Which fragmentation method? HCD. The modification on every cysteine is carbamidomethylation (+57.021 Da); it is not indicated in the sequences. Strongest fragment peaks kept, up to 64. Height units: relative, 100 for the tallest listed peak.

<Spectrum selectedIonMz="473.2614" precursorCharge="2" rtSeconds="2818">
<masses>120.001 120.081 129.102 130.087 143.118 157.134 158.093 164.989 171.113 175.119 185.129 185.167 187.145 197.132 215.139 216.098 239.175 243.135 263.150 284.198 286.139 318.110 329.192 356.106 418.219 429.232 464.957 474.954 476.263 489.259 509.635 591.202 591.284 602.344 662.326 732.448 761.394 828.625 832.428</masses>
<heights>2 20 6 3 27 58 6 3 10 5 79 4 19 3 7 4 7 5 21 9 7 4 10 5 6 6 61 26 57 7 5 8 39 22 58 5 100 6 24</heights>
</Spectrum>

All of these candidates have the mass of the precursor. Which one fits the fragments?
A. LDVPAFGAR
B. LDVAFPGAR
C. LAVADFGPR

Option C: LAVADFGPR. Ion matches (b and y): 2 for A, 2 for B and 9 for C.

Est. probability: 99%
Ions assigned: y1 = 175.119, y3 = 329.192, y4 = 476.263, y5 = 591.284, y6 = 662.326, y7 = 761.394, y8 = 832.428, b2 = 185.129, b3 = 284.198, y1-NH3 = 158.093, a2 = 157.134, int(AV-CO) = 143.118, int(AV) = 171.113, int(VAD) = 286.139, imm F = 120.081